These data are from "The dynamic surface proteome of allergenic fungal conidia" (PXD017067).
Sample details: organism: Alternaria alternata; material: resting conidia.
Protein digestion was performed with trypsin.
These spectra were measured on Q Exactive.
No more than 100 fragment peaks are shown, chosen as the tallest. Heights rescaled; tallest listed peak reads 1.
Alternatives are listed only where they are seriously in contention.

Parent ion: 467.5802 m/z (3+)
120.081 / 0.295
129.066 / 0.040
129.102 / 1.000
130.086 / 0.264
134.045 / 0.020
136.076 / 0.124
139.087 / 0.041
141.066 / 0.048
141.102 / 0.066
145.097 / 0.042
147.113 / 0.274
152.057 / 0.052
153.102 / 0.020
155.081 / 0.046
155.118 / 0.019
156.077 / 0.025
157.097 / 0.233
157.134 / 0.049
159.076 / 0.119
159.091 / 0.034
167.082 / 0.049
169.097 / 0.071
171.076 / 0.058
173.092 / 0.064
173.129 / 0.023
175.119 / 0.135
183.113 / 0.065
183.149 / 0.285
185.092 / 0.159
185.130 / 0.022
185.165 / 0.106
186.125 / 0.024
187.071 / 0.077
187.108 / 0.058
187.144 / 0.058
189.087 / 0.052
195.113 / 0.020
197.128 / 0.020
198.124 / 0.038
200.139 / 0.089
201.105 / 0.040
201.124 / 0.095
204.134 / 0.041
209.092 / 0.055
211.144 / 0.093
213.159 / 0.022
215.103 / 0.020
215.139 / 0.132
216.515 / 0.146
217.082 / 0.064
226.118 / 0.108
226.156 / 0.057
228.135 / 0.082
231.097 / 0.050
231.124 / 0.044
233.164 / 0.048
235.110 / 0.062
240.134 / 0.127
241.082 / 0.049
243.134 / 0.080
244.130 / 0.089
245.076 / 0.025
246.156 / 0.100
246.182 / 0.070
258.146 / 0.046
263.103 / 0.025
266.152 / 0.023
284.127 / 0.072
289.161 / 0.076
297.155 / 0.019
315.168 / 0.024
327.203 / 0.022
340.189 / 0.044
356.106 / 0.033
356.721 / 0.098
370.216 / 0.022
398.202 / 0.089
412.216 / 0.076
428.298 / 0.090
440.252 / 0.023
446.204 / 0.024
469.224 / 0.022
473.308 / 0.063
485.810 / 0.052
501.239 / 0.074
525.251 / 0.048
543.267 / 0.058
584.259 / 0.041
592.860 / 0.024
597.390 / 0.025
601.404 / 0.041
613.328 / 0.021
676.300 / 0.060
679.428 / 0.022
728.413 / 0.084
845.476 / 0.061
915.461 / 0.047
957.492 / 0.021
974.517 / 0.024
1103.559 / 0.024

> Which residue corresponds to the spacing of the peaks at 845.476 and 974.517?
Gap: 129.041 | Match: glutamate (E) | Residue mass: 129.043

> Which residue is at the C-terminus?
Residue: lysine (K).

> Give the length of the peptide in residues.
12 amino acid residues.

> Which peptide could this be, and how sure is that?
SPIEEDEKNLVK - 0.99

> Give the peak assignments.
y1	147.11
y2	246.18
y4	473.31
y5	601.40
y7	845.48
y8	974.52
y9	1103.56
b2	185.09
y1-18	129.10
y1-17	130.09
y6-18^2	356.72
y8-17	957.49
b2-18	167.08
a2	157.10

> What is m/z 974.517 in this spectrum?
Assignment for m/z 974.517: y8, i.e. the last 8 residues (EDEKNLVK), charge 1+.

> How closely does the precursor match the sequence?
Calculation gives m/z 467.5804, hence an error of -0.5 ppm.

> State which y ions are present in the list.
y1, y2, y4, y5, y7, y8 and y9.

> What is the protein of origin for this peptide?
VWFA domain-containing protein (AA0117_g8583, A0A4Q4NBT5, Alternaria alternata), residues 116 to 127 (not unique: other genes encoding it, 1).